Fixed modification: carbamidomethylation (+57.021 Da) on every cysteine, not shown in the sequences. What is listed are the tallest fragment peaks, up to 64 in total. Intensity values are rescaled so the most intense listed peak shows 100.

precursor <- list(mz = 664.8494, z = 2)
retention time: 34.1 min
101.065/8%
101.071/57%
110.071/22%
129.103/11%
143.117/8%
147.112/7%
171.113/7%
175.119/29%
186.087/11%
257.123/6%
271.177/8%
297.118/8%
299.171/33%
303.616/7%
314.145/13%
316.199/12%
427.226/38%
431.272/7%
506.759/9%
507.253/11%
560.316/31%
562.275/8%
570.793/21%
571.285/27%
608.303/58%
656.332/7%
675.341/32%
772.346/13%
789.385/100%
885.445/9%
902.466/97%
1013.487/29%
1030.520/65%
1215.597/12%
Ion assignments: immonium Q 101.071; a2 143.117; b2 171.113; y1 175.119; internal-GQ 186.087; internal-QQ 257.123; a3 271.177; b3 299.171; internal-GQQ 314.145; b4 427.226; y3 431.272; y8-H2O^2 506.759; y8-NH3^2 507.253; y4 560.316; y9-H2O^2 570.793; y9-NH3^2 571.285; y10^2 608.303; p-NH3^2 656.332; y5 675.341; y6 789.385; y7-NH3 885.445; y7 902.466; y8-NH3 1013.487; y8 1030.520; y10 1215.597
Sequences that fit:
* IGQQLNDEQKR, high
Mods: none
Precursor mass error: -0.1 ppm
Bonds covered: 9 of 10
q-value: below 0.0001
From protein: Leucine-rich PPR motif-containing protein, mitochondrial (bsf, Q9VJ86)
Protein positions: 1159-1169
Taxon: Drosophila melanogaster
Order not shown by the fragments: Q9-K10

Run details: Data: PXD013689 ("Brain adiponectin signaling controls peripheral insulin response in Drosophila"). The material is from Drosophila melanogaster. The sample: material: whole larvae lysate; extract: anti-Myc immunoprecipitation. Digestion was done with trypsin. Acquisition was done on Q Exactive.